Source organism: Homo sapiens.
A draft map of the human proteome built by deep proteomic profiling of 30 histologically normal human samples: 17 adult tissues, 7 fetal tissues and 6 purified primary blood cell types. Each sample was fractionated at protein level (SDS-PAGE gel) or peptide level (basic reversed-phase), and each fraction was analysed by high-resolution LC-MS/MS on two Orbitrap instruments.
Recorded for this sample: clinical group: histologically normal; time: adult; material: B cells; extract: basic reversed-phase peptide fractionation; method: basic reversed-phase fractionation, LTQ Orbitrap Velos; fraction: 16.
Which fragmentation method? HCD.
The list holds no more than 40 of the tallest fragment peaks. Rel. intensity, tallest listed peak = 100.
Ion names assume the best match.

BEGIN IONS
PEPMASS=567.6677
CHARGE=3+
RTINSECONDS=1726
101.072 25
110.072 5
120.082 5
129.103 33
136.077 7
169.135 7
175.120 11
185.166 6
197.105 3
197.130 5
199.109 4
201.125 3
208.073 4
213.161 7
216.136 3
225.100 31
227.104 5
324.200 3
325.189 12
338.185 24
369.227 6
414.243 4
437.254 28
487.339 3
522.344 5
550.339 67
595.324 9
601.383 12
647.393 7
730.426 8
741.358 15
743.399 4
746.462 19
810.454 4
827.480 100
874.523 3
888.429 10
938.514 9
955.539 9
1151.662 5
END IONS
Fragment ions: 175.12 is y1 +R | 487.34 is y4 +ALK | 601.38 is y5 +N | 730.43 is y6 +E | 827.48 is y7 +P | 414.24 is y7++ | 955.54 is y8 +Q | 1151.66 is y10 +PV | 225.10 is b2 +SH | 338.19 is b3 +L | 437.25 is b4 +V | 550.34 is b5 +L | 647.39 is b6 +P | 324.20 is b6++ | 746.46 is b7 +V | 874.52 is b8 +Q | 810.45 is y7-NH3 | 938.51 is y8-NH3 | 197.11 is a2 | 522.34 is a5 | 169.14 is int(PV-CO) | 185.17 is int(LV-CO) | 197.13 is int(PV) | 199.11 is int(PE-CO) | 213.16 is int(LV) | 227.10 is int(PE) | 325.19 is int(PVQ) | 101.07 is immonium Q | 110.07 is immonium H
Top candidate: SHLVLPVQPENALKR
Probability correct: 0.99
Precursor mass error: +4.7 ppm
Taxon: Homo sapiens
Neutral mass: 1699.981 Da